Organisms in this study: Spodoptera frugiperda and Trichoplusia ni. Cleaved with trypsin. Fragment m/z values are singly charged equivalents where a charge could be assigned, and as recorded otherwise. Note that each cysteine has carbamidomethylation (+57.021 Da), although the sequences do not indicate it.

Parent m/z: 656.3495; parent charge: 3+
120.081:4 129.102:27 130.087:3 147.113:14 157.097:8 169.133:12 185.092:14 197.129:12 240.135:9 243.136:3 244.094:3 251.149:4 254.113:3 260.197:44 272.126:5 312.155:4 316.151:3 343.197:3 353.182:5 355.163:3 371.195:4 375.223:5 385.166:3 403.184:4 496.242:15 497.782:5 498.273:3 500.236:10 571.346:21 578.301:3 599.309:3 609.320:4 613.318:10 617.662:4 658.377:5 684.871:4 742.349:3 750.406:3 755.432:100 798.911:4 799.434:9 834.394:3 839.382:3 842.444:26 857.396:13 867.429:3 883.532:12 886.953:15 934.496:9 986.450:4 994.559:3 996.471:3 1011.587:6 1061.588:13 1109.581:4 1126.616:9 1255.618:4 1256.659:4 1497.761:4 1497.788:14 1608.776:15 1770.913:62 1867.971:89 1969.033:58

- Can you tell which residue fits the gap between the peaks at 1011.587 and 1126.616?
  Spacing 115.029 -> aspartate (D), residue mass 115.027.

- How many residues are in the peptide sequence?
  18 amino acid residues.

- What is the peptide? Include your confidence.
  VPSSVELEDQKPSPVDLK
Chance of being right: 99%
Competing matches: none

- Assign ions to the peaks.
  [(129.102, "y1-18"), (130.087, "y1-17"), (147.113, "y1"), (157.097, "PS-28 internal"), (169.133, "a2"), (185.092, "PS internal"), (197.129, "b2"), (243.136, "EL internal"), (244.094, "DQ internal"), (254.113, "PSS-18 internal"), (260.197, "y2"), (272.126, "PSS internal"), (312.155, "PVD internal"), (316.151, "SVE internal"), (343.197, "a4"), (353.182, "b4-18"), (371.195, "b4"), (375.223, "y3"), (403.184, "SSVE internal"), (496.242, "PSPVD internal"), (497.782, "y9-17^2"), (500.236, "PSSVE internal"), (571.346, "y5"), (599.309, "b6"), (613.318, "PSSVEL internal"), (658.377, "y6"), (684.871, "y12^2"), (755.432, "y7"), (842.444, "y15^2"), (883.532, "y8"), (934.496, "y17^2"), (994.559, "y9-17"), (1011.587, "y9"), (1109.581, "y10-17"), (1126.616, "y10"), (1497.788, "y13"), (1770.913, "y16"), (1867.971, "y17")]

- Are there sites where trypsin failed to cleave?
  Zero missed sites.

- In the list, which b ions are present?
  b2, b4 and b6.

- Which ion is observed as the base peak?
  The ion at m/z 755.432 is y7, corresponding to the last 7 residues (PSPVDLK), charge 1+.

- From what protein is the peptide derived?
  Microtubule-associated protein futsch-like (LOC113493773, A0A7E5VH64, Trichoplusia ni), residues 2424 to 2441.